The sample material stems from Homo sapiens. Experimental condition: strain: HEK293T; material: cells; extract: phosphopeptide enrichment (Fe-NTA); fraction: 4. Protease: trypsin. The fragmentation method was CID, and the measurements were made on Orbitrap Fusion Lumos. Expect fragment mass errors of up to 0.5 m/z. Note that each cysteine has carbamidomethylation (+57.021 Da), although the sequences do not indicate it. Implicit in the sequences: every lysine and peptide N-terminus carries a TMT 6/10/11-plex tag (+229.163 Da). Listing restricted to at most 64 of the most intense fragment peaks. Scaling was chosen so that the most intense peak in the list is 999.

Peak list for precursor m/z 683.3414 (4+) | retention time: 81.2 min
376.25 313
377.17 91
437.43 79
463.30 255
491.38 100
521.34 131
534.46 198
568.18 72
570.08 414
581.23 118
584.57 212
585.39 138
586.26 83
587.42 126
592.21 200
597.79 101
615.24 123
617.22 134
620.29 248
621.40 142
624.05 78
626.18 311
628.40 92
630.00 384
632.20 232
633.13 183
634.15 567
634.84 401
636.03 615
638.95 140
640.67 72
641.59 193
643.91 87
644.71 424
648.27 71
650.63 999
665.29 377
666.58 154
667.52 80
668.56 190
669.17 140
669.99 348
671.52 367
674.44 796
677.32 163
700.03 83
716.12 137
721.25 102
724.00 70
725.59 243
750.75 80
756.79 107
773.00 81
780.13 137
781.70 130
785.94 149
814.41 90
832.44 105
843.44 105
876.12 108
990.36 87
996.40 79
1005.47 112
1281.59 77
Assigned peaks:
m/z 376.25: y1 +K
m/z 463.30: y2 +S
m/z 592.21: y3 +E
m/z 721.25: y4 +E
m/z 725.59: y10++
m/z 832.44: y12++ +TI
m/z 568.18: b3 +QPL
m/z 1281.59: b9
m/z 1005.47: b15++
m/z 437.43: b2-H2O
m/z 996.40: b15-H2O++
m/z 641.59: b9++ or y9++
m/z 377.17: y1 13C
Potential peptides: {"QPLEQNQTIS(+79.97)PLSTYEESK": 0.35, "QPLEQNQTISPLSTY(+79.97)EESK": 0.30, "QPLEQNQTISPLS(+79.97)TYEESK": 0.15, "QPLEQNQTISPLST(+79.97)YEESK": 0.05}
Precursor neutral mass: 2729.336 Da